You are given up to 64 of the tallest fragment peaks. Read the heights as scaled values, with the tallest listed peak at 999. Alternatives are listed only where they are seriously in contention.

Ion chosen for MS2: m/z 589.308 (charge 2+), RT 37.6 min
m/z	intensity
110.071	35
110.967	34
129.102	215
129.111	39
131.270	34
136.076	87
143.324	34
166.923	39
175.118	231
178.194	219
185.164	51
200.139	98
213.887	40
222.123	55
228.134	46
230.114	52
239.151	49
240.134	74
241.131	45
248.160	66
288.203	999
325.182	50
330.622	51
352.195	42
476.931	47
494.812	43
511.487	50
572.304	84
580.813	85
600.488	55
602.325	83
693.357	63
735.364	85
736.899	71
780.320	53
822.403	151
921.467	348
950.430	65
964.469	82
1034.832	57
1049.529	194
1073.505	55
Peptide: KQVEELFER (prob. 90%); or KQRM[Oxidation]NTDIR (prob. 5%)
Formula: C52H84N14O17
Matched intensity: 25%
Observed mass: 1176.601 Da
Order not fixed by the main ion series: E5-E8
Peaks accounted for under the best match: 175.118 is y1, 239.151 is b2-H2O, 240.134 is b2-NH3, 693.357 is y5, 822.403 is y6, 921.467 is y7, 1049.529 is y8

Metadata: This one is from Homo sapiens. Experimental condition: material: retinal pigment epithelium, organelle-enriched fraction; clinical group: early AMD (Minnesota Grading System stage 2). The protein sample was treated with trypsin for digestion. Mass spectrometer used: Orbitrap Fusion Lumos.